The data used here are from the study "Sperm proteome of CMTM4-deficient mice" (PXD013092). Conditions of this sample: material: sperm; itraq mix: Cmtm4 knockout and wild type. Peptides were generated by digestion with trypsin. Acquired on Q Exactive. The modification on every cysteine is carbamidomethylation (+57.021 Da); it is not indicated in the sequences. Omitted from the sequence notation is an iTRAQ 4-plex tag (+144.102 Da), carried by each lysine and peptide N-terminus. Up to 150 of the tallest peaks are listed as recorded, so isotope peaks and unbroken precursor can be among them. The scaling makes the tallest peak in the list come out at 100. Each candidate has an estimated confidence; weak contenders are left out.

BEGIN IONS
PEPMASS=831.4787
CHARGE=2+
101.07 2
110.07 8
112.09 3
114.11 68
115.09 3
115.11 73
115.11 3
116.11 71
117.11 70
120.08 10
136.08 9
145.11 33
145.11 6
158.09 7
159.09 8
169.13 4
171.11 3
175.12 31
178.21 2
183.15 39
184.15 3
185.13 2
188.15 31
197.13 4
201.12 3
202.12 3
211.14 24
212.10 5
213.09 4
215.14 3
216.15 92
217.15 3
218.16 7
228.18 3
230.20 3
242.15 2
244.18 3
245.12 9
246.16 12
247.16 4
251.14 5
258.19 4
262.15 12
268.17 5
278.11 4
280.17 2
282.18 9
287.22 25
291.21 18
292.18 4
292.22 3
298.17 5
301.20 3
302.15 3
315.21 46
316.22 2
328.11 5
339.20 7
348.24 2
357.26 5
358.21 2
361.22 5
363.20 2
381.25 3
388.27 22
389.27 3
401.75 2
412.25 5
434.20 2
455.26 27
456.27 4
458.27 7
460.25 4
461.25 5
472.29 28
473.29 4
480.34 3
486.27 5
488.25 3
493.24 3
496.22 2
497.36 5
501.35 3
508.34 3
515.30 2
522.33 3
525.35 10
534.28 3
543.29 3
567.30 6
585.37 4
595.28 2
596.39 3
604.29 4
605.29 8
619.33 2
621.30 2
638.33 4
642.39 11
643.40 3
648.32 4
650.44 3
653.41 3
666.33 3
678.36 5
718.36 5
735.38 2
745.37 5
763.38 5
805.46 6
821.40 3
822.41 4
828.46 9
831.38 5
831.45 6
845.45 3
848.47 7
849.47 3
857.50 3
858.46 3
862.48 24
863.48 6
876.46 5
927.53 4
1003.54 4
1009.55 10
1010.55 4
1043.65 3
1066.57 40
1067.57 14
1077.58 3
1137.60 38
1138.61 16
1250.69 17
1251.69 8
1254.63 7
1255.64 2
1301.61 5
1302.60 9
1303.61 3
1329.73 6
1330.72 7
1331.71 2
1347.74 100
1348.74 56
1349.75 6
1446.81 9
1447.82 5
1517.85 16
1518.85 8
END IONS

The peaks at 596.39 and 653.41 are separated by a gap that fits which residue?
A gap of 57.02 fits glycine (G), residue mass 57.02.

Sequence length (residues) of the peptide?
It contains 15 residues.

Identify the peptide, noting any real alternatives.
{"AVPLAGFGYGLPISR": "99%"}

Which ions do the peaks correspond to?
112.09 is imm. R-NH3, 114.11 is reporter ion, 115.11 is reporter ion, 115.11 is reporter ion, 116.11 is reporter ion, 117.11 is reporter ion, 120.08 is imm. F, 136.08 is imm. Y, 145.11 is cleaved tag, 158.09 is y(1)-NH3, 169.13 is int VP-CO, 171.11 is int GL, 175.12 is y(1), 183.15 is int PL-CO, 184.15 is int PL-CO isotope, 185.13 is int LA, 188.15 is a(1), 197.13 is int VP, 201.12 is int IS, 211.14 is int PL, 216.15 is b(1), 217.15 is b(1) isotope, 242.15 is int LAG, 245.12 is y(2)-NH3, 262.15 is y(2), 268.17 is int GLP, 278.11 is int GYG, 280.17 is int PIS-H2O, 282.18 is int PLA, 287.22 is a(2), 298.17 is int PIS, 315.21 is b(2), 316.22 is b(2) isotope, 339.20 is int PLAG, 358.21 is y(3)-NH3, 381.25 is int VPLA, 455.26 is y(4)-NH3, 456.27 is y(4)-NH3 isotope, 472.29 is y(4), 473.29 is y(4) isotope, 486.27 is int PLAGF, 497.36 is a(4), 525.35 is b(4), 543.29 is int PLAGFG, 585.37 is y(5), 596.39 is b(5), 642.39 is y(6), 643.40 is y(6) isotope, 653.41 is b(6), 805.46 is y(7), 845.45 is y(8)-NH3, 857.50 is b(8), 862.48 is y(8), 863.48 is y(8) isotope, 1009.55 is y(9), 1010.55 is y(9) isotope, 1066.57 is y(10), 1067.57 is y(10) isotope, 1077.58 is b(10), 1137.60 is y(11), 1138.61 is y(11) isotope, 1250.69 is y(12), 1251.69 is y(12) isotope, 1329.73 is y(13)-H2O, 1330.72 is y(13)-NH3, 1347.74 is y(13), 1348.74 is y(13) isotope, 1349.75 is y(13) 2nd isotope, 1446.81 is y(14), 1447.82 is y(14) isotope

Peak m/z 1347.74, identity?
Ion: y(13). m/z: 1347.74. Corresponds to the last 13 residues (PLAGFGYGLPISR), charge 1+.

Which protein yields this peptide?
[Pyruvate dehydrogenase (acetyl-transferring)] kinase isozyme 1, mitochondrial (Pdk1, Q8BFP9), residues 347 to 361.